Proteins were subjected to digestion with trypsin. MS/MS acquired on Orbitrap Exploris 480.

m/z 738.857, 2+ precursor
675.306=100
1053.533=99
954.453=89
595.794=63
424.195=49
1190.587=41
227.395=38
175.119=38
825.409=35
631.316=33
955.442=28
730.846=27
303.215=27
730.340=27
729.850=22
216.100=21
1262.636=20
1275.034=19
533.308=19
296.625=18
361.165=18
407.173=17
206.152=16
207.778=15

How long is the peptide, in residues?
It has 12 residues.

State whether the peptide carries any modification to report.
No reportable modification.

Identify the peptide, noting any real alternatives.
NTAHVEYETEKR 0.99

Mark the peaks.
y8 = 1053.53 | y7 = 954.45 | y9 2+ = 595.79 | b4 = 424.20 | y9 = 1190.59 | y1 = 175.12 | y6 = 825.41 | y10 2+ = 631.32 | parent-NH3 2+ M+1 = 730.85 | y2 = 303.22 | parent-NH3 2+ = 730.34 | parent-H2O 2+ = 729.85 | b2 = 216.10 | y4 = 533.31 | b4-NH3 = 407.17